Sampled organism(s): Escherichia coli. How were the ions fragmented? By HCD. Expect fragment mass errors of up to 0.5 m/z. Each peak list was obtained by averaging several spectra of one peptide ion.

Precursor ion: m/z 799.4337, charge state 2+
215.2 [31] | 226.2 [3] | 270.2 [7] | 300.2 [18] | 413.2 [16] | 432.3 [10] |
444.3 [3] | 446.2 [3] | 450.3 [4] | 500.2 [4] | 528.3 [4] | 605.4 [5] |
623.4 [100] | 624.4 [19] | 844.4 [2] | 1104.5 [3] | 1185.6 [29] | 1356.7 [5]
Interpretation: EIGISNFTIPL[+6.0201]MEK
Posterior probability: 90%
Runners-up: n/a
PTMs: a heavy SILAC label on L11
Elemental formula: C66[13C]6H118N16O22S
Explained intensity: 85%
Cleavages seen: 4 of 13
Protein's organism: Escherichia coli
Peaks accounted for: 623.4 = y5, 1185.6 = y10, 300.2 = b3, 413.2 = b4, 500.2 = b5, 605.4 = y5-H2O, 226.2 = b2-NH3, 844.4 = b8-H2O, 215.2 = a2, 624.4 = y5 13C